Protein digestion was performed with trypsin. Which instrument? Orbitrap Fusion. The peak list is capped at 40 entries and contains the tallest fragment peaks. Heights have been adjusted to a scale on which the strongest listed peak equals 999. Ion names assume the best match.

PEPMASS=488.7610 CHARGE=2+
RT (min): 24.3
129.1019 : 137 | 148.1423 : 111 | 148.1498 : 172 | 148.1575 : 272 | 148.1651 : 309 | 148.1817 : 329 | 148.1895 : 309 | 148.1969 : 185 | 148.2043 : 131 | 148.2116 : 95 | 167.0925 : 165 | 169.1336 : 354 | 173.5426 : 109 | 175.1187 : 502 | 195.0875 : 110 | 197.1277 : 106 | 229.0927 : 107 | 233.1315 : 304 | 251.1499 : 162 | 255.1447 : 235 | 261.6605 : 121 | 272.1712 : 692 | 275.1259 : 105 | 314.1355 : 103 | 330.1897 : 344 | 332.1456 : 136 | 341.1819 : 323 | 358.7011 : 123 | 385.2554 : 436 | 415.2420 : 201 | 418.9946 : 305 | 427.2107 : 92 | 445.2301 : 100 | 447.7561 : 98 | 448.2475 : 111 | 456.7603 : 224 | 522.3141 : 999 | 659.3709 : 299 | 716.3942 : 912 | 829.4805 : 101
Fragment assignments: int. GH-CO = 167.0925; y1 = 175.1187; int. GH = 195.0875; b2-CH4SO = 197.1277; a2 = 233.1315; int. HL = 251.1499; y2-NH3 = 255.1447; y4²⁺ = 261.6605; y2 = 272.1712; int. HH = 275.1259; y5²⁺ = 330.1897; int. GHH = 332.1456; y6²⁺ = 358.7011; y3 = 385.2554; y7²⁺ = 415.2420; int. LGHH = 445.2301; p-CH4SO²⁺ = 456.7603; y4 = 522.3141; y5 = 659.3709; y6 = 716.3942; y7 = 829.4805
Proposed sequence: M(ox)LGHHLPR
Conf.: 99%
Other possibilities: -
Monoisotopic mass: 975.5073 Da; Bond coverage: 7 of 7; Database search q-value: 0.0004; Neutral mass: 975.507 Da